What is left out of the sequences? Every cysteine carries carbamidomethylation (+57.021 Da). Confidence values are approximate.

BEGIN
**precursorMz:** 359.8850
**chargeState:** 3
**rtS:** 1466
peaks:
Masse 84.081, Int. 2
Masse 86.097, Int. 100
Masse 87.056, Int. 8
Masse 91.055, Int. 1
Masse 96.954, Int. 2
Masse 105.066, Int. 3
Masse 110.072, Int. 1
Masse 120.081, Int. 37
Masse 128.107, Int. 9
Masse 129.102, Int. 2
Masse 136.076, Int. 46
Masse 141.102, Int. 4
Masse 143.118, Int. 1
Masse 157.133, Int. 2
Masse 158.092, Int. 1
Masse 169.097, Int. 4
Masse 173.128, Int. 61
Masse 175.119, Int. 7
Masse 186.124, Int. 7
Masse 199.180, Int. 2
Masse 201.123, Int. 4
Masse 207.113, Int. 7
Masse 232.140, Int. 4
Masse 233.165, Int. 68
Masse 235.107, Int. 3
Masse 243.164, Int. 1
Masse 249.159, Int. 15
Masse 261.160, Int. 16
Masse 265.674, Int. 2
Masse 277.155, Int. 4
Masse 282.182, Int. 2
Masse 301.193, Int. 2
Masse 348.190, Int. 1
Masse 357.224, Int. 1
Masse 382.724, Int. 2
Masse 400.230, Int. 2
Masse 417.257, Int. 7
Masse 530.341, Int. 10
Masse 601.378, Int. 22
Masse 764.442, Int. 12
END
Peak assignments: none made
Possible sequences: no reliable match
Measured neutral mass: 1076.633 Da

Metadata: Digestion of the proteins employed trypsin. Fragmentation used: HCD.